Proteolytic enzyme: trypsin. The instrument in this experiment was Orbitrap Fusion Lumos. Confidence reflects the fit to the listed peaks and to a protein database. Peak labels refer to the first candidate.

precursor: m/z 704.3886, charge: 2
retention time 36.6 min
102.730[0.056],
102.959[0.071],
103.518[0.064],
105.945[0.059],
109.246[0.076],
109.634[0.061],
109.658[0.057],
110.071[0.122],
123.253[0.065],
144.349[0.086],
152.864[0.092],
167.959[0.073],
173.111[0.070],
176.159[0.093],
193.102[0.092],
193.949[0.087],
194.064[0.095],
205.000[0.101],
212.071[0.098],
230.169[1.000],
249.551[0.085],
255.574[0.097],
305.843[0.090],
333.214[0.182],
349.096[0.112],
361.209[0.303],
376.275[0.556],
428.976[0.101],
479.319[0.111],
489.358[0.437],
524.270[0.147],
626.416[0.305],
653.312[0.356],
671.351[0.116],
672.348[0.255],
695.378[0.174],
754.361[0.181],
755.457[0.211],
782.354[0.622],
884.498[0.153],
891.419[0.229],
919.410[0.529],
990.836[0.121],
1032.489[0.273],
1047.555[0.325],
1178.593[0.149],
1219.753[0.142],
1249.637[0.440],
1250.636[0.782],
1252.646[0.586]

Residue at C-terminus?
The residue is lysine (K).

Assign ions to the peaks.
y1 +K[TMT6plex] at 376.28, y2 +L at 489.36, y3 +H at 626.42, y4 +E at 755.46, y5 +E at 884.50, y6 +Y at 1047.56, b1 +[TMT6plex]-M at 361.21, b2 +Y at 524.27, b3 +E at 653.31, b4 +E at 782.35, b5 +H at 919.41, b6 +L at 1032.49, a1 at 333.21, a4 at 754.36, a5 at 891.42, precursor-H2O++ at 695.38, immonium H at 110.07, tag ion at 230.17

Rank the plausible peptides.
[TMT6plex]-MYEEHLK[TMT6plex]
Match confidence: almost certain

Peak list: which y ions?
y1, y2, y3, y4, y5 and y6.

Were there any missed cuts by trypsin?
Zero.